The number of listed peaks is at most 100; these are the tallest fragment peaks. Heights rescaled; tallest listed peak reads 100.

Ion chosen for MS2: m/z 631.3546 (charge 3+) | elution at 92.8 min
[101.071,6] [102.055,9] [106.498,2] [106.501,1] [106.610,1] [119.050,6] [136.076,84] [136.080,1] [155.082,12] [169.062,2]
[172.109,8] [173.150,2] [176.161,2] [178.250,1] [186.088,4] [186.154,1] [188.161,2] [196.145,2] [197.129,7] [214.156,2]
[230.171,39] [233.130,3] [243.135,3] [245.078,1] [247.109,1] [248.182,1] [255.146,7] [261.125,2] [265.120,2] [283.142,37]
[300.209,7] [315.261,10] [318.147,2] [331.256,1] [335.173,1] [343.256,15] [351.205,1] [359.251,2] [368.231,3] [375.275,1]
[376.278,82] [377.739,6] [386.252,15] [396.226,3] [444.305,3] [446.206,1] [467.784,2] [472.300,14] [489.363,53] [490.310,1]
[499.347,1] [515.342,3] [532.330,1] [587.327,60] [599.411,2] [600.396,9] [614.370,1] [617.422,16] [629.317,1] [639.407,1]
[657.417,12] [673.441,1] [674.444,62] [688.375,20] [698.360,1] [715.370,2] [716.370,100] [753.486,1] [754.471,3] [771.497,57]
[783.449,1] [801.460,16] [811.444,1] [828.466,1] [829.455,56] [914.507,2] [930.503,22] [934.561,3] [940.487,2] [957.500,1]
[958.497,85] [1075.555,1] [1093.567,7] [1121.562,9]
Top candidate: [+229.1629]-IEDELEYPGQIK[+229.1629]
Conf.: 99%
Mods: a TMT 6/10/11-plex tag on the N-terminus and a TMT 6/10/11-plex tag on K12 | Theoretical neutral mass: 1891.0344 Da | Intensity explained: 92% | Cleavages seen: 11 of 11 | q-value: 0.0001 | Protein: Ribonuclease Y (rny, Q24W62) | Position in protein: 499-510 | Measured neutral mass: 1891.042 Da | Residues whose order the peaks leave open: none
Peaks accounted for: 376.278 = y1 | 489.363 = y2 | 617.422 = y3 | 674.444 = y4 | 771.497 = y5 | 386.252 = y5++ | 934.561 = y6 | 467.784 = y6++ | 343.256 = b1 | 472.300 = b2 | 587.327 = b3 | 716.370 = b4 | 829.455 = b5 | 958.497 = b6 | 1121.562 = b7 | 359.251 = y1-NH3 | 599.411 = y3-H2O | 600.396 = y3-NH3 | 657.417 = y4-NH3 | 754.471 = y5-NH3 | 377.739 = y5-NH3++ | 698.360 = b4-H2O | 811.444 = b5-H2O | 940.487 = b6-H2O | 315.261 = a1 | 444.305 = a2 | 688.375 = a4 | 801.460 = a5 | 930.503 = a6 | 1093.567 = a7 | 155.082 = int. PG | 186.088 = int. GQ | 233.130 = int. YP-CO | 243.135 = int. EL | 245.078 = int. ED | 261.125 = int. YP | 283.142 = int. PGQ | 318.147 = int. YPG | 396.226 = int. PGQI | 446.206 = int. YPGQ | 101.071 = imm(Q) | 102.055 = imm(E) | 136.076 = imm(Y) | 230.171 = intact tag

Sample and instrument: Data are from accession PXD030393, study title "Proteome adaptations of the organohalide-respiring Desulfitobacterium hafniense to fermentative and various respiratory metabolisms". Sample species: Desulfitobacterium hafniense DCB-2. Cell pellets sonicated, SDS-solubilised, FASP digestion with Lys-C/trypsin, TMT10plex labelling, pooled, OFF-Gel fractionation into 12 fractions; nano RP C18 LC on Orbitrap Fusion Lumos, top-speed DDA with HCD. Experimental condition: strain: DCB-2; material: cells; extract: OFF-Gel peptide fraction; fraction: 01. Cleaved with trypsin. The instrument was Orbitrap Fusion Lumos, and the fragmentation method was HCD.